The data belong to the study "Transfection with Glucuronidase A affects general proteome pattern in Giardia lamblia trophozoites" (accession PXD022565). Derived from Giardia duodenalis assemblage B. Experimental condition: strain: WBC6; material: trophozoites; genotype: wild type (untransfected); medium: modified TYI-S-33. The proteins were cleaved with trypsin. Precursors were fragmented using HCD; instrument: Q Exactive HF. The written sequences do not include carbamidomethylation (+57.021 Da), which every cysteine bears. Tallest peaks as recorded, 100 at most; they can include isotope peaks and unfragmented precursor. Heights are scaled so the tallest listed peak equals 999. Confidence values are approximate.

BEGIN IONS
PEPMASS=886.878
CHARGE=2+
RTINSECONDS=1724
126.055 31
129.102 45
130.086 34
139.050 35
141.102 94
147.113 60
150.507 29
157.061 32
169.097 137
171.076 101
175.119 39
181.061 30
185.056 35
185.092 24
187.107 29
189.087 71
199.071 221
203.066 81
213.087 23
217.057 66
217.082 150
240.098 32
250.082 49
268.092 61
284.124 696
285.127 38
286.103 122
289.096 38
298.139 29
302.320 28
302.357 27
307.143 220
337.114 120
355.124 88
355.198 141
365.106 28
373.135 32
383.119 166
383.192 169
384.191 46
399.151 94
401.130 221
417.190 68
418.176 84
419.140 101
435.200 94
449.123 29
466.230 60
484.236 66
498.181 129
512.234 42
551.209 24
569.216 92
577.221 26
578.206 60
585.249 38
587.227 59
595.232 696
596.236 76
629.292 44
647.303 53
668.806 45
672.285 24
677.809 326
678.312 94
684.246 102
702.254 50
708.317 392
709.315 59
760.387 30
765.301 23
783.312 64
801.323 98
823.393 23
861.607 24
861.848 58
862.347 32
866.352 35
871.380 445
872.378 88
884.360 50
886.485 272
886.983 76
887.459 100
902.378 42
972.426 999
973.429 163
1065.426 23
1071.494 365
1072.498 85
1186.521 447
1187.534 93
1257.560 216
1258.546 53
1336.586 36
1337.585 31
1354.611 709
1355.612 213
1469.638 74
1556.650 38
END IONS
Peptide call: ESSDPADVTYICQCK
ID confidence: near certain, 99%
Calculated monoisotopic mass: 1771.7393 Da
Matched intensity: 81%
Identified fragments: y1-H2O = 129.102; y1-NH3 = 130.086; PA-CO internal = 141.102; y1 = 147.113; PA internal = 169.097; SD-H2O internal = 185.056; DP-CO internal = 185.092; a2 = 189.087; b2-H2O = 199.071; SD internal = 203.066; DP internal = 213.087; b2 = 217.082; DPA internal = 284.124; DPA internal M+1 = 285.127; b3-H2O = 286.103; CQ internal = 289.096; y2 = 307.143; PADV internal = 383.192; DPAD internal = 399.151; b4-H2O = 401.130; y3-H2O = 417.190; y3-NH3 = 418.176; b4 = 419.140; y3 = 435.200; CQC internal = 449.123; PADVT internal = 484.236; b5-H2O = 498.181; b6-H2O = 569.216; y4-H2O = 577.221; y4-NH3 = 578.206; y9-NH3²⁺ = 585.249; b6 = 587.227; y4 = 595.232; y4 M+1 = 596.236; PADVTY internal = 647.303; y11-H2O²⁺ = 668.806; y11²⁺ = 677.809; y11²⁺ M+1 = 678.312; b7-H2O = 684.246; b7 = 702.254; y5 = 708.317; y5 M+1 = 709.315; b8-H2O = 783.312; b8 = 801.323; y6 = 871.380; y6 M+1 = 872.378; b9-H2O = 884.360; b9 = 902.378; y7 = 972.426; y7 M+1 = 973.429; b10 = 1065.426; y8 = 1071.494; y8 M+1 = 1072.498; y9 = 1186.521; y9 M+1 = 1187.534; y10 = 1257.560; y11 = 1354.611; y11 M+1 = 1355.612; y12 = 1469.638